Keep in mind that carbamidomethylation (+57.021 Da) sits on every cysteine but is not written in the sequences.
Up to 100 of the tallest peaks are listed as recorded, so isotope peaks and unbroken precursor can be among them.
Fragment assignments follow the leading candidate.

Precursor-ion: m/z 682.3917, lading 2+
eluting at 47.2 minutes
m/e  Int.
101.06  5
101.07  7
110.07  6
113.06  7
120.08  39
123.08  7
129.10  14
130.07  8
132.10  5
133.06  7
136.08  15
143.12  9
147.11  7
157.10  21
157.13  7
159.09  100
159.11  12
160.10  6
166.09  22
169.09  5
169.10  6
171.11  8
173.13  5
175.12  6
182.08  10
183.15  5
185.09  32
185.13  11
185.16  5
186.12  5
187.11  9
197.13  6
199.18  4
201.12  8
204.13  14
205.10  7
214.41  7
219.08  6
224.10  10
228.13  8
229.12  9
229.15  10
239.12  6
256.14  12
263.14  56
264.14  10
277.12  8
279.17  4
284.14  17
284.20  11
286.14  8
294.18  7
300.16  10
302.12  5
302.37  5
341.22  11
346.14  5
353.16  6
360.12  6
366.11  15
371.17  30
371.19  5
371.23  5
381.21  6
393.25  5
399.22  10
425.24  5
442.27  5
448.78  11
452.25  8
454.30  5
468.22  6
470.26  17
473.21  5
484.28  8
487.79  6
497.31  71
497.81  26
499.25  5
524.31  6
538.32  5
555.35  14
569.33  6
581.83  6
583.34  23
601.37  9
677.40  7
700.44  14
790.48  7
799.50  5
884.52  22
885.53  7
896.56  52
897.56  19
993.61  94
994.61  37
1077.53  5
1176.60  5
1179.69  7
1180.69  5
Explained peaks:
147.11  y1 +K
204.13  y2 +G
601.37  y6
700.44  y7 +V
799.50  y8 +V
896.56  y9 +P
448.78  y9^2
993.61  y10 +P
497.31  y10^2
1179.69  y11 +W
185.09  b2 +SP
371.17  b3 +W
468.22  b4 +P
129.10  y1-18
186.12  y2-18
187.11  y2-17
581.83  y11-17^2
353.16  b3-18
157.10  a2
143.12  int. LG-28
171.11  int. LG
197.13  int. PV
228.13  int. NL
256.14  int. PW-28
284.14  int. PW
284.20  int. LLG
294.18  int. PPV
341.22  int. NLL
393.25  int. PPVV
159.09  imm W
160.10  imm W+i
497.81  y10^2+i
897.56  y9+i
994.61  y10+i
1180.69  y11+i
Suggested sequence: SPWPPVVGNLLGK [0.99]
Theoretical neutral mass: 1362.7660 Da; Share of listed intensity explained: 54%; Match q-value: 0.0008; Precursor neutral mass: 1362.769 Da; Cleavage: one end was not made by the enzyme

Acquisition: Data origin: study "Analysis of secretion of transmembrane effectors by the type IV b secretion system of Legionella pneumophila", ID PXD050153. Sample source (organism): Legionella pneumophila. Cleaved with trypsin. These are HCD spectra acquired on Q Exactive.